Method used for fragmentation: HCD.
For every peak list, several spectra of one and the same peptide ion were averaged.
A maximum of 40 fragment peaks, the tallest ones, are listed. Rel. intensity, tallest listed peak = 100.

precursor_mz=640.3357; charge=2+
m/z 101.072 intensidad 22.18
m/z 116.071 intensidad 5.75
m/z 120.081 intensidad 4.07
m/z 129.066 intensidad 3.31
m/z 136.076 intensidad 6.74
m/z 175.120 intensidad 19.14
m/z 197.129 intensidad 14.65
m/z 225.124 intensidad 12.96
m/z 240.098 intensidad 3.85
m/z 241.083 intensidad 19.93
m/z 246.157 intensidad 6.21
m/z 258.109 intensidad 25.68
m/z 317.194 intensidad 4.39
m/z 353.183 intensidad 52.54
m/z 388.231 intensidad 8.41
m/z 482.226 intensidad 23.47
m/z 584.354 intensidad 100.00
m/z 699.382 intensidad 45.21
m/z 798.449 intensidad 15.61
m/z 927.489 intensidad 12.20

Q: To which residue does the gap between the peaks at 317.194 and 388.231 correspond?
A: A residue mass of 71.037, that of alanine (A), matches the observed gap of 71.037.

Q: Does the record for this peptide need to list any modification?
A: Yes, the peptide has cyclisation to pyroglutamate on Q1.

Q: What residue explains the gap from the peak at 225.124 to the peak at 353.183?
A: Subtraction gives 128.059, which matches the residue mass of glutamine (Q) (128.059).

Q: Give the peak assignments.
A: imm. Q = 101.072; y1 = 175.120; a2 = 197.129; b2 = 225.124; int QE-H2O = 240.098; y2 = 246.157; int QE = 258.109; y3 = 317.194; b3 = 353.183; y4 = 388.231; b4 = 482.226; y6 = 584.354; y7 = 699.382; y8 = 798.449; y9 = 927.489

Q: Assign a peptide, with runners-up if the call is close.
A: Q(-17.03)LQEVDPVAAAR (confidence 0.99)